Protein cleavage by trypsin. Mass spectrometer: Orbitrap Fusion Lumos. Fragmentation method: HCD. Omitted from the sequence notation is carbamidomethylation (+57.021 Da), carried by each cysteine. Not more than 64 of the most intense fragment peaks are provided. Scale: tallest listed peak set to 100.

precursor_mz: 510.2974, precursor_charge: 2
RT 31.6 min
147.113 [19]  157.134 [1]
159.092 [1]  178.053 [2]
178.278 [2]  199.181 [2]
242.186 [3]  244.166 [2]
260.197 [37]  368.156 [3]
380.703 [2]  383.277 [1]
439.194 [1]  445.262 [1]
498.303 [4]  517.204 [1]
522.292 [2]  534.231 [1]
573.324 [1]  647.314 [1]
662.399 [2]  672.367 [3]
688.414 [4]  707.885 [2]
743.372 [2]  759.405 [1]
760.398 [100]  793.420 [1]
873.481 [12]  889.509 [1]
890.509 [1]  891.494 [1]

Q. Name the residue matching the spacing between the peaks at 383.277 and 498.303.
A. The residue matching the gap of 115.026 is aspartate (D), residue mass 115.027.

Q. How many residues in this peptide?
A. Peptide length = 8 residues.

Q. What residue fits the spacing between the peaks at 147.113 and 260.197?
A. The residue mass of leucine or isoleucine (L/I) is 113.084, which matches the gap of 113.084.

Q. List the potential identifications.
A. LLRDFDIK
Probability correct: 99%

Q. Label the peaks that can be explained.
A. y1+ at 147.113 | y2+ at 260.197 | y4+ at 522.292 | y6+ at 793.420 | b3+ at 383.277 | b4+ at 498.303 | b6+ at 760.398 | b6++ at 380.703 | b7+ at 873.481 | y2-H2O+ at 242.186 | b6-NH3+ at 743.372 | a2+ at 199.181 | int. RDFD at 534.231

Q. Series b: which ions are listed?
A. b3, b4, b6 and b7.

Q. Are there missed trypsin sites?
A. 1, namely after R3.